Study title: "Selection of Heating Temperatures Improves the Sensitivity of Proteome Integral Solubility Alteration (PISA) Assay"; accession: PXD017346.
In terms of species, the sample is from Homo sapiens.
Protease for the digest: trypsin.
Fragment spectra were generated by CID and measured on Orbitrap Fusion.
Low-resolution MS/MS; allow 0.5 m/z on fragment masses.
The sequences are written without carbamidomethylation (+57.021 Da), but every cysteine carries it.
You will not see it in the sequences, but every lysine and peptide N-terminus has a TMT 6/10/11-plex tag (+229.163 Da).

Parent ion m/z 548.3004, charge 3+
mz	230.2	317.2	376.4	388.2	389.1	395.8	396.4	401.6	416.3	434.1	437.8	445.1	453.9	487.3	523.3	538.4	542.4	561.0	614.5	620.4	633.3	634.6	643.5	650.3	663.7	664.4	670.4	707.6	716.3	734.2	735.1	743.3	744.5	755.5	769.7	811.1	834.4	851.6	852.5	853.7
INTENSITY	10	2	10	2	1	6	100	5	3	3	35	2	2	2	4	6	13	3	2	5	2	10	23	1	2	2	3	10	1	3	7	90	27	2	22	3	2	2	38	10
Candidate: SVSFSDVFFK and a sodium ion in place of a proton (+21.982 Da), position not fixed by the fragments
P(correct): 0.40
Next best: none
Precursor neutral mass: 1641.879 Da
Marked peaks: y(1) (376.4), y(2) (523.3), y(3) (670.4), y(4) (769.7), y(9)(2+) (663.7), b(2) (416.3), b(6)(2+) (437.8), b(7)(2+) (487.3), b(8)(2+) (561.0), b(9)(2+) (634.6), precursor-H2O(3+) (542.4)